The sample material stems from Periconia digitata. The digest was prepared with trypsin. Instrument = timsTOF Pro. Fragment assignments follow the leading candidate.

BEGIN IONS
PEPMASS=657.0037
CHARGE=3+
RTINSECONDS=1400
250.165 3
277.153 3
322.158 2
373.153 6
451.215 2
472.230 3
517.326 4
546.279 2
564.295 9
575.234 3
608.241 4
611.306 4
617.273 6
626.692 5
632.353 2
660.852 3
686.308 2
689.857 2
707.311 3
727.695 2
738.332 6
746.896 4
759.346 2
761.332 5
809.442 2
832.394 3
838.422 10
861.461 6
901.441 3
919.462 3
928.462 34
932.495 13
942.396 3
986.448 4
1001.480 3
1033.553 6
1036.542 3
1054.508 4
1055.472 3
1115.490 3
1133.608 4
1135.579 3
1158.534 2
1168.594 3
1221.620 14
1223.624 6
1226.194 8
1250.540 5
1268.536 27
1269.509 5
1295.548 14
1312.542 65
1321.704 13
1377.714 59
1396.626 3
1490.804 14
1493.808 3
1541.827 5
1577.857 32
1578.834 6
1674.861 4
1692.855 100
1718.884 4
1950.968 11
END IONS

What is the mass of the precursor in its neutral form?
Using (m/z − 1.00728) × 3, the mass is 1967.989 Da.

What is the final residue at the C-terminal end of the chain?
Residue: lysine (K).

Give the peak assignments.
m/z 517.326: y4
m/z 632.353: y5 +D
m/z 861.461: y7 +TQ
m/z 932.495: y8 +A
m/z 1033.553: y9 +T
m/z 1221.620: y11 +ST
m/z 611.306: y11^2
m/z 660.852: y12^2 +V
m/z 1377.714: y13 +G
m/z 1490.804: y14 +L
m/z 1577.857: y15 +S
m/z 1692.855: y16 +D
m/z 928.462: y17^2 +Y
m/z 277.153: b2 +LY
m/z 250.165: y4-18^2
m/z 1674.861: y16-18
m/z 838.422: y16-17^2
m/z 919.462: y17-18^2

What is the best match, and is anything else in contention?
LYDSLGVSTTATQDEIKK (prob. 99%)

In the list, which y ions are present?
y4, y5, y7, y8, y9, y11, y12, y13, y14, y15, y16 and y17.

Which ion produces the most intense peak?
Identity of m/z 1692.855: y16 - the last 16 residues (DSLGVSTTATQDEIKK), charge 1+.

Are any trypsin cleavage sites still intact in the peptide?
The missed-cleavage count is 1, with no cut after K17.